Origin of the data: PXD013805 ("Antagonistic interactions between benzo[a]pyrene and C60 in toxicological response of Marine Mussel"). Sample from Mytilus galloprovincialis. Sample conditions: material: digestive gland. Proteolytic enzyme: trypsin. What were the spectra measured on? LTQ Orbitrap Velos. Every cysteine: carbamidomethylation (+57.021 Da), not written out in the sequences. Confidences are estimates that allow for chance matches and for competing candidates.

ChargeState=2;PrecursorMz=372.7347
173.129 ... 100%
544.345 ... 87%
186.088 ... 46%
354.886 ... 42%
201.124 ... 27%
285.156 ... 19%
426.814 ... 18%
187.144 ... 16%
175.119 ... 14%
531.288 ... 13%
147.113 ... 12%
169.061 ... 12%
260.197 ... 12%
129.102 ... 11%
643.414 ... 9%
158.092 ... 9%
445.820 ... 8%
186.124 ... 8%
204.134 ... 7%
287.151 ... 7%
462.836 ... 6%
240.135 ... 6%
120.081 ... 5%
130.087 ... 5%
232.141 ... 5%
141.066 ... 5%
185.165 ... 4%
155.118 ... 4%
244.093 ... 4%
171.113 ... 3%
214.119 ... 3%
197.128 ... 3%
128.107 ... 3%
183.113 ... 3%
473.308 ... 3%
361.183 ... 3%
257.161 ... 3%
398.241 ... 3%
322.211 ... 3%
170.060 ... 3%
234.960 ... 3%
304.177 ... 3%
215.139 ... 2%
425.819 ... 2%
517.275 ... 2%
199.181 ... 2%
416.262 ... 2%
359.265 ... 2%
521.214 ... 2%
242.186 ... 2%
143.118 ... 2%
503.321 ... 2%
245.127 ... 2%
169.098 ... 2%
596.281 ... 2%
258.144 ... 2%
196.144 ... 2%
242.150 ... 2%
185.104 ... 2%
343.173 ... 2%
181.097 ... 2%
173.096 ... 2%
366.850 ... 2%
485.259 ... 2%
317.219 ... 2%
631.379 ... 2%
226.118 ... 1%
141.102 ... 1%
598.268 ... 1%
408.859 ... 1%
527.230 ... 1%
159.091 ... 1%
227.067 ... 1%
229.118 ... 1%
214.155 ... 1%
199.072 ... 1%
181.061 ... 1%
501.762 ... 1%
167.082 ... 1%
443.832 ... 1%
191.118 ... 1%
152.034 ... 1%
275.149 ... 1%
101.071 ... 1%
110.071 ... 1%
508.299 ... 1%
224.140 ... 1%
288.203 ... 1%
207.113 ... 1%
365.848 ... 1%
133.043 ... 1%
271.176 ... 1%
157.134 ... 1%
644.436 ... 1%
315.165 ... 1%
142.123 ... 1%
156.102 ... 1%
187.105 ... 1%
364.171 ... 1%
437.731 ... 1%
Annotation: a2 at 173.129 | y5 at 544.345 | AN internal at 186.088 | b2 at 201.124 | VAN internal at 285.156 | y1 at 147.113 | y2 at 260.197 | y1-H2O at 129.102 | y6 at 643.414 | AN-CO internal at 158.092 | NV-CO internal at 186.124 | y1-NH3 at 130.087 | VA internal at 171.113 | NV internal at 214.119 | b2-H2O at 183.113 | y4 at 473.308 | ANVI internal at 398.241 | y6++ at 322.211 | y3 at 359.265 | y2-H2O at 242.186 | VA-CO internal at 143.118
Best candidate: TVANVIK - 98%
Elemental formula: C33H61N9O10 | Bonds covered: 6 of 6 | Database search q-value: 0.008 | From protein: T-complex protein 1 subunit epsilon (MGAL_10B076912, A0A8B6BGH3) | Protein positions: 43-49 | Species: Mytilus galloprovincialis | Stretches of unproven order: none